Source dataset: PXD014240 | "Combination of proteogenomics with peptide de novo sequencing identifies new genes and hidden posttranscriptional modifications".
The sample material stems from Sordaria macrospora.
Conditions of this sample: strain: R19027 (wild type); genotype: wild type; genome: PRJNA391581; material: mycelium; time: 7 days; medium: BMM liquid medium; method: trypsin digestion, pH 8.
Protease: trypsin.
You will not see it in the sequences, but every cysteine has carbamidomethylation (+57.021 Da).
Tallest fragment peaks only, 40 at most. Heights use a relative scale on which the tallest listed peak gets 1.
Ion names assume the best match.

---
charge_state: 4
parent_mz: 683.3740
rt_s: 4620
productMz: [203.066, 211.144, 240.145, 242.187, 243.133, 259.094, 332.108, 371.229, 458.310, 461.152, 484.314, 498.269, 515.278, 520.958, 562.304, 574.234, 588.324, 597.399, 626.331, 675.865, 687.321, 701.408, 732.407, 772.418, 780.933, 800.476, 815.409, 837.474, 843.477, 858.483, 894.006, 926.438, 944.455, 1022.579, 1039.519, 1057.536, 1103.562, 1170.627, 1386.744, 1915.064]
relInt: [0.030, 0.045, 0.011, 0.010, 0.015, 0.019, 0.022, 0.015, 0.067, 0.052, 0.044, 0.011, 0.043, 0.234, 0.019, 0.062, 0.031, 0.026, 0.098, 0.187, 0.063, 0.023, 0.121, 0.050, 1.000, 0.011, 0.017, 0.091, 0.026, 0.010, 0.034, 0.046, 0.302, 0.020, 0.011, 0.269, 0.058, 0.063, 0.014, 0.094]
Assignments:
* 458.310 = y4
* 858.483 = y7
* 498.269 = y8^2+
* 562.304 = y9^2+
* 626.331 = y10^2+
* 675.865 = y11^2+
* 732.407 = y12^2+
* 780.933 = y13^2+
* 520.958 = y13^3+
* 837.474 = y14^2+
* 1022.579 = y17^2+
* 843.477 = y21^3+
* 203.066 = b2
* 332.108 = b3
* 461.152 = b4
* 574.234 = b5
* 687.321 = b6
* 815.409 = b7
* 944.455 = b8
* 1057.536 = b9
* 1170.627 = b10
* 772.418 = y13-NH3^2+
* 926.438 = b8-H2O
* 1039.519 = b9-H2O
* 211.144 = int. LP
* 242.187 = int. LK
* 243.133 = int. EI
* 259.094 = int. EE
* 371.229 = int. LKE
* 484.314 = int. EILK
Call: SDEEILKEILPLVQQHREDLVAR, probability 99%
PTMs: none
Calculated monoisotopic mass: 2729.4712 Da
Mass error: -1.6 ppm
Explained intensity: 90%
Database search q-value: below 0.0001
Observed mass: 2729.467 Da
Stretches of unproven order: S1-D2, R17-D19, L20-R23